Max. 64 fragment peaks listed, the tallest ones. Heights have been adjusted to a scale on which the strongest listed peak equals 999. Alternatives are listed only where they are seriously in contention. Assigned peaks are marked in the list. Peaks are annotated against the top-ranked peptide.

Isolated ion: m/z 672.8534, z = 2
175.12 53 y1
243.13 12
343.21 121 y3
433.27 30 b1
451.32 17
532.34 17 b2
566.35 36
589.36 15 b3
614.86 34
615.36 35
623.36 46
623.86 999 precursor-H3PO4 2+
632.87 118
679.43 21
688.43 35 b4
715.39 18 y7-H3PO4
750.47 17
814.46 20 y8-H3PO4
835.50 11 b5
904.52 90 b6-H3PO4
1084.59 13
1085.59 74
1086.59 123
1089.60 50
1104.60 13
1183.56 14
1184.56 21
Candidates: {"[TMTpro]-QVGVFS[Phospho]PAR": 0.99}
Chemical formula: C51[13C]7H95N14[15N]2O18P | Precursor error: -0.1 ppm | Explained intensity: 69% | Cleavages seen: 7 of 8 | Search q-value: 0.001 | Organism: Mus musculus | Neutral mass: 1343.692 Da

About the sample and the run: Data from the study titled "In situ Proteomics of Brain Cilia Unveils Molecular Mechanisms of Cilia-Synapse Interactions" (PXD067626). Sample origin: Mus musculus. Recorded for this sample: extract: streptavidin-enriched biotinylated proteins. Proteolytic enzyme: trypsin. Frag. method: HCD.